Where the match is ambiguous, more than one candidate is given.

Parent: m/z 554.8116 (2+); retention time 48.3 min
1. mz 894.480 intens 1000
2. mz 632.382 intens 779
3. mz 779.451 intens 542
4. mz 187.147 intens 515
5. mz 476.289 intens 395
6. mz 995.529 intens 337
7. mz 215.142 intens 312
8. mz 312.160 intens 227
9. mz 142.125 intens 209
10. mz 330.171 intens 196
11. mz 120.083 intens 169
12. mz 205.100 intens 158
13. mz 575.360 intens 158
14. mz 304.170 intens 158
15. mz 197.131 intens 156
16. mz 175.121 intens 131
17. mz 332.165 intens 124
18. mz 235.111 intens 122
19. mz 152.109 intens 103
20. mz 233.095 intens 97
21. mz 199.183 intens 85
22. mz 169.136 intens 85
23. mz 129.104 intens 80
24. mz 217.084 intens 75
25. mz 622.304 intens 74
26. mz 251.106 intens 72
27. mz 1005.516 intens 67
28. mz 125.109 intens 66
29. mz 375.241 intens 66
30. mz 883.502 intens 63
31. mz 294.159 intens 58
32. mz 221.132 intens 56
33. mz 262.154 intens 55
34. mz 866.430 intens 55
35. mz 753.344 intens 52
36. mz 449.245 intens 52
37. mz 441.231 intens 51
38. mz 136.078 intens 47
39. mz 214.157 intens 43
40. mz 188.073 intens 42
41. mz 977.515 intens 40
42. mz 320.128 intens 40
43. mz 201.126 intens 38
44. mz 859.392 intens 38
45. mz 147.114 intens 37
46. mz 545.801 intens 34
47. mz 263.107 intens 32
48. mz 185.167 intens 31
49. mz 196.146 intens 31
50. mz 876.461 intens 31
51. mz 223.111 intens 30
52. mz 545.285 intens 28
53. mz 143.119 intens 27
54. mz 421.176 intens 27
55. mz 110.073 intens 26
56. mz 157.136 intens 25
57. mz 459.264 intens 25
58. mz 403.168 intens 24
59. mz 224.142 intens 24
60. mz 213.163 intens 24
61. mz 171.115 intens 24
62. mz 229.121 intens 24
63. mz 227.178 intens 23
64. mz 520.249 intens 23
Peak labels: Imm-F (120.08); y1 (175.12); a2 (187.15); b2-H2O (197.13); internal VT (201.13); internal FG (205.10); b2 (215.14); internal TD (217.08); internal DF-CO (235.11); y2 (262.15); internal DF (263.11); internal FGV (304.17); b3-H2O (312.16); internal DFG (320.13); b3 (330.17); y3 (375.24); internal TDFG (421.18); y4-NH3 (459.26); y4 (476.29); precursor-H2O(2+) (545.80); y5 (575.36); y6 (632.38); y7 (779.45); y8 (894.48); y9-H2O (977.52); y9 (995.53)
ID: LTDFGVTLSR (prob. 99%)
Mods: none; Share of listed intensity explained: 74%; From protein: Dipeptidase PepV (CKN69_13110, A0A2R8A2F6); Protein's organism: Carnobacterium divergens; Stretches of unproven order: none

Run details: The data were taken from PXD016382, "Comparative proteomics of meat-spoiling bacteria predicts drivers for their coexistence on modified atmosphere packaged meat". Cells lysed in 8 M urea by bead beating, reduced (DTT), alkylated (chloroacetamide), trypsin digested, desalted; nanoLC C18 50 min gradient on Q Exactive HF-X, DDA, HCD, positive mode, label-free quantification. Experimental condition: material: bacterial cells; medium: meat simulation medium; time: exponential growth phase. The peptides result from digestion with trypsin. Measured on Q Exactive HF-X (HCD).